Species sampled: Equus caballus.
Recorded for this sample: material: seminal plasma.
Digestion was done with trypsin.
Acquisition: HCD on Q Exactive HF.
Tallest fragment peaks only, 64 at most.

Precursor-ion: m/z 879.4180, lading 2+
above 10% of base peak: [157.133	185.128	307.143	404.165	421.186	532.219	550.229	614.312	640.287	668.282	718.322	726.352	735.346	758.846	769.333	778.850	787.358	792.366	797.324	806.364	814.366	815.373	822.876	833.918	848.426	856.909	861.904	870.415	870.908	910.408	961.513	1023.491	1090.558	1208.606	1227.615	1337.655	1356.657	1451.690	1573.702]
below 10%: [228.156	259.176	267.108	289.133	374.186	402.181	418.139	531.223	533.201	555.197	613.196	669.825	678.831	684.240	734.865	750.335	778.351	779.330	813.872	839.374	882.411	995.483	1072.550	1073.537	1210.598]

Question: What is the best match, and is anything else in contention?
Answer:
  IAGC(+57.02)EHELLK(+57.02)ENC(+57.02)K, probability 0.90

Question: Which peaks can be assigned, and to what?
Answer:
m/z 307.143: y2 +C(+57.02)K
m/z 421.186: y3 +N
m/z 550.229: y4 +E
m/z 735.346: y5 +K(+57.02)
m/z 848.426: y6 +L
m/z 961.513: y7 +L
m/z 1090.558: y8 +E
m/z 1227.615: y9 +H
m/z 614.312: y9++
m/z 1356.657: y10 +E
m/z 678.831: y10++
m/z 758.846: y11++ +C(+57.02)
m/z 1573.702: y12 +G
m/z 787.358: y12++
m/z 822.876: y13++ +A
m/z 185.128: b2 +IA
m/z 402.181: b4 +GC(+57.02)
m/z 531.223: b5 +E
m/z 668.282: b6 +H
m/z 797.324: b7 +E
m/z 910.408: b8 +L
m/z 1023.491: b9 +L
m/z 1208.606: b10 +K(+57.02)
m/z 1337.655: b11 +E
m/z 1451.690: b12 +N
m/z 726.352: b12++
m/z 806.364: b13++ +C(+57.02)
m/z 289.133: y2-H2O
m/z 532.219: y4-H2O
m/z 533.201: y4-NH3
m/z 718.322: y5-NH3
m/z 1072.550: y8-H2O
m/z 1073.537: y8-NH3
m/z 1210.598: y9-NH3
m/z 669.825: y10-H2O++
m/z 750.335: y11-NH3++
m/z 778.351: y12-H2O++
m/z 778.850: y12-NH3++
m/z 813.872: y13-H2O++
m/z 814.366: y13-NH3++
m/z 157.133: a2
m/z 374.186: a4
m/z 640.287: a6
m/z 769.333: a7
m/z 882.411: a8
m/z 870.415: prec-H2O++
m/z 870.908: prec-NH3++
m/z 267.108: internal EH
m/z 418.139: internal AGC(+57.02)E

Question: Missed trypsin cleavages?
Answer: Missed sites: 0.

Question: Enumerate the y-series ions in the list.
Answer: y2, y3, y4, y5, y6, y7, y8, y9, y10, y11, y12 and y13.

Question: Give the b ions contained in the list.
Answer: b2, b4, b5, b6, b7, b8, b9, b10, b11, b12 and b13.